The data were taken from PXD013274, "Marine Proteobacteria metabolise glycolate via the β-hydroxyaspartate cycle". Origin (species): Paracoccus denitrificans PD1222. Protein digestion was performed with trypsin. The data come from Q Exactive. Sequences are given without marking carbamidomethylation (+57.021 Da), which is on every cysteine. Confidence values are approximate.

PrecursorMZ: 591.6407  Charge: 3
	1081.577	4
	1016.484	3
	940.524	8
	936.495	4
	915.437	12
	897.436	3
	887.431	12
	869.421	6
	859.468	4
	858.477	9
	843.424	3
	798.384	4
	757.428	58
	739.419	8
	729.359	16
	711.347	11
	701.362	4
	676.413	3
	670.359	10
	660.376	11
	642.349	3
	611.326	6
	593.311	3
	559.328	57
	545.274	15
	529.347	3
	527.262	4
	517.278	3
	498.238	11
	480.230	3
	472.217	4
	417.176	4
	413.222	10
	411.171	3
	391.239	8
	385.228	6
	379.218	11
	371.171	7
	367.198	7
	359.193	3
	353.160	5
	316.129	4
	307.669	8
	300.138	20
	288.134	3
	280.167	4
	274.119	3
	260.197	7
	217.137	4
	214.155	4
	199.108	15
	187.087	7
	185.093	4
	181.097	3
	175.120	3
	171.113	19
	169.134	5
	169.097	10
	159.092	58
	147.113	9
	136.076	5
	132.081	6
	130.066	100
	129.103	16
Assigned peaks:
y1-H2O: 129.103
y1: 147.113
imm W: 159.092
internal PA: 169.097
internal TP-CO: 171.113
internal TP-H2O: 181.097
internal PS: 185.093
internal TP: 199.108
y2: 260.197
internal SW: 274.119
y5++: 280.167
internal WT: 288.134
internal PAM: 300.138
internal EW: 316.129
internal WPS-H2O: 353.160
b3: 359.193
internal PTPA: 367.198
internal WPS: 371.171
y7++: 379.218
y3: 391.239
internal PAMI: 413.222
internal TEW: 417.176
internal PSWT: 472.217
internal PTPAM: 498.238
a4: 517.278
b4-H2O: 527.262
b4: 545.274
y5: 559.328
internal PTPAMI: 611.326
y6: 660.376
a6: 701.362
b6-H2O: 711.347
b6: 729.359
y7-H2O: 739.419
y7: 757.428
y8: 858.477
b7: 915.437
b8: 1016.484
Interpretation: KTEWPSWTPTPAMIK
Conf.: 99%
Calculated mass: 1771.8967 Da | Explained intensity: 68% | Cleavages seen: 10 of 14 | From protein: ErfK/YbiS/YcfS/YnhG family protein (Pden_0522, A1AZE0) | Species: Paracoccus denitrificans | Order not fixed by the main ion series: K1-E3, P5-S6, P11-A12